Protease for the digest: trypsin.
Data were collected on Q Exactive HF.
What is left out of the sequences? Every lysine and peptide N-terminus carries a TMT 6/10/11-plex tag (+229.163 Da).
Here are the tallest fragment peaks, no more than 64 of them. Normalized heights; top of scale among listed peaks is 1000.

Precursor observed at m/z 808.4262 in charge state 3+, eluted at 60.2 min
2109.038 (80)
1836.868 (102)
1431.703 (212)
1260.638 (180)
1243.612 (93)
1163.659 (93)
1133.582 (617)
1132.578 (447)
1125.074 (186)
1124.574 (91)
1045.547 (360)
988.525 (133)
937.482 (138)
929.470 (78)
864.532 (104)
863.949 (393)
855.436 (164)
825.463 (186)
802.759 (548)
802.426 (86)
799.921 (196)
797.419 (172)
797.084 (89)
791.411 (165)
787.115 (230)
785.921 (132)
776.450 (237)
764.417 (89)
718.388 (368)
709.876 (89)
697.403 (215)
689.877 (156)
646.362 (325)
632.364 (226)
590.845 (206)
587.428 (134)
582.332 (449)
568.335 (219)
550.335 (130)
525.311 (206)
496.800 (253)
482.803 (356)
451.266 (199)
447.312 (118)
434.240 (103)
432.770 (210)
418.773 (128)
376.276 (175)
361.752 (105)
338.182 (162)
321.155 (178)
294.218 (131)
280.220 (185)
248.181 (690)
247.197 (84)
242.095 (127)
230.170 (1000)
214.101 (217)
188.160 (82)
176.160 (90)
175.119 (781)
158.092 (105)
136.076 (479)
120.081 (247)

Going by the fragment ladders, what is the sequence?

With m/z 808.4262 and charge 3+, the precursor has a neutral mass of 2422.257 Da.

y ladder as read from the C-terminus, with water plus a proton (19.018) as the base:
y1 175.119: +156.101 = R
y2 338.182: +163.063 = Y
y3 451.266: +113.084 = L/I
y4 550.335: +99.069 = V
y5 697.403: +147.068 = F
y6 825.463: +128.060 = Q
y7 988.525: +163.062 = Y
y8 1045.547: +57.022 = G
y9 1132.578: +87.031 = S
y10 1260.638: +128.060 = Q
y12 1431.703: +171.065 = maybe G + N; order not shown
y(n) 1836.868: +405.165 = a gap of unknown composition
MH+ minus the last y ion: 586.40 = K(+229.16) with the terminal +229.16

b ions read from the N-terminal end; the starting point is a proton (1.007):
b1 587.428: +586.421 = K(+229.16) with the terminal +229.16
b3 864.532: +277.104 = maybe N + Y; order not shown
b(n) 1163.659: +299.127 = a gap of unknown composition

Across the two ladders, b 864.532 to the complement of y 1431.703: 128.04 = Q

Putting the steps together: K[277.104 Da]Q[171.065 Da]QSGYQFVLYR. This is not a full sequence. L stands for leucine or isoleucine, which have the same mass.

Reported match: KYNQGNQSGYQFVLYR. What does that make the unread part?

Gap 277.104 -> YN (277.106)
Gap 171.065 -> GN (171.064)
Whole peptide: calculated 2422.280 Da, measured 2422.257.

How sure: 99%
Identified fragments: 230.170 cleaved tag, 175.119 y1, 1133.582 y9 13C, 802.759 parent-17^3, 136.076 Y immonium, 582.332 b6^2, 1132.578 y9, 863.949 b11^2, 718.388 b9^2, 1045.547 y8, 646.362 b7^2, 496.800 b4^2, 120.081 F immonium, 697.403 y5, 1431.703 y12, 432.770 b3^2, 525.311 b5^2, 451.266 y3, 799.921 b10^2, 825.463 y6, 1260.638 y10, 321.155 y2-17, 791.411 b10-17^2, 855.436 b11-17^2, 338.182 y2, 689.877 b8^2, 937.482 b12^2, 587.428 b1, 988.525 y7, 294.218 b1^2, 550.335 y4, 158.092 y1-17, 864.532 b3, 434.240 y3-17, 1836.868 y15, 1163.659 b6, 1243.612 y10-17, 709.876 b9-17^2, 802.426 parent-18^3